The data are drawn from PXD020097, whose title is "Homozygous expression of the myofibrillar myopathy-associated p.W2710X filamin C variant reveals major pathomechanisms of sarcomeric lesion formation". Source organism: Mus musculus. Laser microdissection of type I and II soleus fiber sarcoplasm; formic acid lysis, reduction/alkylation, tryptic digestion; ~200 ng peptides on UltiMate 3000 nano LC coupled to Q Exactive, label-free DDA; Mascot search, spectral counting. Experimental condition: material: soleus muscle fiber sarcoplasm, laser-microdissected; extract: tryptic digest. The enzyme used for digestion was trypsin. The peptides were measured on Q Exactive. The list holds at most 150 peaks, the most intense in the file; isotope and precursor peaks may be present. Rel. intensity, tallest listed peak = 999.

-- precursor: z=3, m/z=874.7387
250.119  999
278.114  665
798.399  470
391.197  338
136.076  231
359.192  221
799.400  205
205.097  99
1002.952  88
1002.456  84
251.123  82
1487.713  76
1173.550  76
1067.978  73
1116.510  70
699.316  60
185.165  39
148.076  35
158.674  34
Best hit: (+57.02)-GYIVEMQEEGTTDWKPVNEPDK
P(correct): 35%
Observed mass: 2621.194 Da
Peak labels: 136.076 imm(Y) | 250.119 a2 | 251.123 a2 isotope | 278.114 b2 | 359.192 y3 | 391.197 b3 | 798.399 y7 | 799.400 y7 isotope | 1002.456 y17^2+ | 1002.952 y17^2+ isotope | 1116.510 y19^2+